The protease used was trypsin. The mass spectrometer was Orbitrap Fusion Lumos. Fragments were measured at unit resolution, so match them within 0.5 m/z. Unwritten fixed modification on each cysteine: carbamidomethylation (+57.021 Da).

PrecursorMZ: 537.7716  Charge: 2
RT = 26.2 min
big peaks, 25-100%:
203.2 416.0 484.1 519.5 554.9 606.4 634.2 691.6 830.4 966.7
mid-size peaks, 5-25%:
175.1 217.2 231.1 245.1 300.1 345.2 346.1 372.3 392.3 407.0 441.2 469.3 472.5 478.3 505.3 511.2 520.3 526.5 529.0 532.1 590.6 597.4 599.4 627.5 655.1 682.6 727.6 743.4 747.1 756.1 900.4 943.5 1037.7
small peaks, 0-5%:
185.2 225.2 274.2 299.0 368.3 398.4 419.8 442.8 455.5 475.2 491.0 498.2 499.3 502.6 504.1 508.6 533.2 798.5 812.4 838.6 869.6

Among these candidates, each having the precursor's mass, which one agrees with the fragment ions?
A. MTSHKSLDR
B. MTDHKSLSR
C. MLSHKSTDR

(C)
Matched fragment ions of the b and y series: 5 for A, 8 for B and 14 for C.

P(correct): 99%
Peak labels: 175.1 [y1] | 217.2 [a2] | 245.1 [b2] | 372.3 [y6++] | 416.0 [y7++] | 441.2 [a4] | 469.3 [b4] | 472.5 [y8++] | 478.3 [y4] | 529.0 [precursor-H2O++] | 597.4 [b5] | 606.4 [y5] | 743.4 [y6] | 812.4 [y7-H2O] | 830.4 [y7] | 900.4 [b8] | 943.5 [y8]